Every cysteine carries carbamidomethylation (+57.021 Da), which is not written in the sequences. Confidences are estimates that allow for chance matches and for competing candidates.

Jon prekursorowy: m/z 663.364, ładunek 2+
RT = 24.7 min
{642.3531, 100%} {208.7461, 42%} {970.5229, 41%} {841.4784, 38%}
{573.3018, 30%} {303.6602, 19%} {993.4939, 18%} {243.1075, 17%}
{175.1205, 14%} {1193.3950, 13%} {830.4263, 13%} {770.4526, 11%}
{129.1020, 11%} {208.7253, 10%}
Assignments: y1 = 175.1205, y5 = 642.3531, y6 = 770.4526, y7 = 841.4784, y8 = 970.5229, b3 = 243.1075
Candidates:
- ANGLEAKPEQIR (high, 99%)
Modified residues: none | Formula: C56H96N18O19 | Calculated monoisotopic mass: 1324.7099 Da | Bond coverage: 6 of 11 | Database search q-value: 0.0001 | Stretches of unproven order: A1-G3, P8-I11

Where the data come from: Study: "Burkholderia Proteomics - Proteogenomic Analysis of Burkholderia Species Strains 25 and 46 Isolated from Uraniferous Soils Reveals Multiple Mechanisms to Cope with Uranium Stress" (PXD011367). The sample derives from Burkholderia sp. H5.7(2011). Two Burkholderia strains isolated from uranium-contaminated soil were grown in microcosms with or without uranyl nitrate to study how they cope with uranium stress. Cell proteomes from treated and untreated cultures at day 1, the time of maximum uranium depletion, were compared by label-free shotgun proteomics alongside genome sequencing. Experimental condition: strain: SRS-46; genome: SAMN08567954; material: cells; treatment: untreated (no uranium); dose: 0 µM uranium; time: 1 day; medium: 4 M medium with 0.04% yeast extract. Enzyme: trypsin. Instrument used: Q Exactive.